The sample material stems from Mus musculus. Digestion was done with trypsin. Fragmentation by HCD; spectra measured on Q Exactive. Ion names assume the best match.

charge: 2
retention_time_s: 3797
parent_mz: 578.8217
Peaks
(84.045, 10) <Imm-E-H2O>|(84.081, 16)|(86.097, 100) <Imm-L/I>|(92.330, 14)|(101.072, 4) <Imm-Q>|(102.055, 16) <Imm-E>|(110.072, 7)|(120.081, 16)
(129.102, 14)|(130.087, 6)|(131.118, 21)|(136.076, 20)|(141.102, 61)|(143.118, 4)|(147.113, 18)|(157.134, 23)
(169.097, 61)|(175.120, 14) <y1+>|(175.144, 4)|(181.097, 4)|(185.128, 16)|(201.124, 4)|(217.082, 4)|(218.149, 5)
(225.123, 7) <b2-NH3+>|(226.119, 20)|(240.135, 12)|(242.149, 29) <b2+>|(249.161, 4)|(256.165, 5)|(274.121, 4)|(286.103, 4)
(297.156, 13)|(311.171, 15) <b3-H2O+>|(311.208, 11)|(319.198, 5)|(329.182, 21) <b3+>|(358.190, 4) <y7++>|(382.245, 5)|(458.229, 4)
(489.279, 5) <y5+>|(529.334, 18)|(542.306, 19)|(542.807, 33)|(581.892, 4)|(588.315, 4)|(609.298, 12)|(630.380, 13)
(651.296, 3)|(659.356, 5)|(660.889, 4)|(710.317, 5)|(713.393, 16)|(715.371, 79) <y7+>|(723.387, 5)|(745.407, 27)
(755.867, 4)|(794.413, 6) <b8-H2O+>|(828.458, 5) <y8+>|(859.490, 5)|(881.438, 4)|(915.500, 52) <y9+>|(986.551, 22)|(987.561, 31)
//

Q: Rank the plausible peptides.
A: LQSLPEGSLGR
Assignment confidence: 99%